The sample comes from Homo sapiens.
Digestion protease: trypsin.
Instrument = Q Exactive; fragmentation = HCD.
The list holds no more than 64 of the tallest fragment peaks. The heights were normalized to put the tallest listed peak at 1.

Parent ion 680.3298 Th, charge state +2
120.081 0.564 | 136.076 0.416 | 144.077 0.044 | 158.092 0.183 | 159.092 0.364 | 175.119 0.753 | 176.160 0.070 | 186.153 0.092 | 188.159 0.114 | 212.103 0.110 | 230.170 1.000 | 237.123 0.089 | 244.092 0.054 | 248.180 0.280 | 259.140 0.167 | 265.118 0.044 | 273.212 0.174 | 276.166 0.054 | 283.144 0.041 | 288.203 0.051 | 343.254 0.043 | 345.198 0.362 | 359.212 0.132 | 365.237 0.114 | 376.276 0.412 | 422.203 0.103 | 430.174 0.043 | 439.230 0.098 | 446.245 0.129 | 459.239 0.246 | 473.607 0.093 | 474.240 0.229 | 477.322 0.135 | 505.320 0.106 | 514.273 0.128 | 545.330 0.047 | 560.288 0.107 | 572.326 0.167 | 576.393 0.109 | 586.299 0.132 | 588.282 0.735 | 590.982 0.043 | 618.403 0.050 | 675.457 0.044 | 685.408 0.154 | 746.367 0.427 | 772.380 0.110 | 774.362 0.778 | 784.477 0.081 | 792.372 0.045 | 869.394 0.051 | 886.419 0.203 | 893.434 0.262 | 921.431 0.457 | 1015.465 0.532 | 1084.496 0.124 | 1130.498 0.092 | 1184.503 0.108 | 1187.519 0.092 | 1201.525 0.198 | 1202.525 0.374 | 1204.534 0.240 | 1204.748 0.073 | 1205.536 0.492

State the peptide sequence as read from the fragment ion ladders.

The precursor has m/z 680.3298 and charge 2+, which gives a neutral mass of 1358.645 Da.

y-ion series, C-terminus onward, starting at 19.018 (water plus a proton):
y1 175.119: +156.101 = R
y2 276.166: +101.047 = T
y3 439.230: +163.064 = Y
y4 586.299: +147.069 = F
y5 772.380: +186.081 = W
y6 886.419: +114.039 = N
y7 1015.465: +129.046 = E
Taking the last y ion from MH+ leaves 344.19 = D with the terminal +229.16

From a start of one proton (1.007), the b ions read from the N-terminal end:
b1 345.198: +344.191 = D with the terminal +229.16
b2 474.240: +129.042 = E
b3 588.282: +114.042 = N
b4 774.362: +186.080 = W
b5 921.431: +147.069 = F
b6 1084.496: +163.065 = Y
What remains between the final b ion and the whole peptide (MH+, less water)? 257.15 = a gap consistent with R + T

The match is the peptide [TMT6plex]-DENWFYTR. Its calculated mass is 1358.646 Da.

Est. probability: 99%
Peak identities:
  230.170 whole tag
  774.362 b4
  175.119 y1
  588.282 b3
  120.081 Imm-F
  1015.465 y7
  921.431 b5
  746.367 a4
  136.076 Imm-Y
  159.092 Imm-W
  345.198 b1
  893.434 a5
  474.240 b2
  886.419 y6
  158.092 y1-NH3
  259.140 y2-NH3
  586.299 y4
  446.245 a2
  1084.496 b6
  772.380 y5
  560.288 a3
  422.203 y3-NH3
  439.230 y3
  237.123 YT-CO internal
  244.092 EN internal
  276.166 y2
  869.394 y6-NH3
  265.118 YT internal
  430.174 ENW internal